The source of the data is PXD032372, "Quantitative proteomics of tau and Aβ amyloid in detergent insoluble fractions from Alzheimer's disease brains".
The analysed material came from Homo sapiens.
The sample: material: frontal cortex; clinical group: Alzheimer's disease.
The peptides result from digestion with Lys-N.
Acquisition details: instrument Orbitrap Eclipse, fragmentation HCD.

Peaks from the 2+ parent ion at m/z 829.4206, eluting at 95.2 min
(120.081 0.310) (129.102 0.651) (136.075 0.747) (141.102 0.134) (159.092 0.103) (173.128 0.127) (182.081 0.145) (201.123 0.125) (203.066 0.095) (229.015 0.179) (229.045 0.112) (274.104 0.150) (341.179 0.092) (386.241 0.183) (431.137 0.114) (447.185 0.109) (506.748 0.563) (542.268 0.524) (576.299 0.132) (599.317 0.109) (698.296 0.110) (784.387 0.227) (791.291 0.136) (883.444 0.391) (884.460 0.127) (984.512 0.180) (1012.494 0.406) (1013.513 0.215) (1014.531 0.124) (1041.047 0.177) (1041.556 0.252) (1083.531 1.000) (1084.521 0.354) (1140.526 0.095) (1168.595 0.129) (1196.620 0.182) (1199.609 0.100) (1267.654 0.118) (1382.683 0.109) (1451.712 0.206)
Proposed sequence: KGTVPDDAVEALADSLG
Confidence: 99%
Next best: none found
Mods: none
Precursor error: +3.6 ppm
Cleavages seen: 8 of 16
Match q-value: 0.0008
Protein: Calpastatin (CAST, P20810)
Protein positions: 426-442
Order not shown by the fragments: K1-V4, P5-A8, S15-G17
Fragment matches:
173.128: internal-TV-CO
201.123: internal-TV
203.066: internal-DS
274.104: internal-ADS
386.241: b4
506.748: b10++
542.268: b11++
784.387: b8
883.444: b9
1012.494: b10
1083.531: b11
1196.620: b12
1267.654: b13
1382.683: b14
1451.712: b15-H2O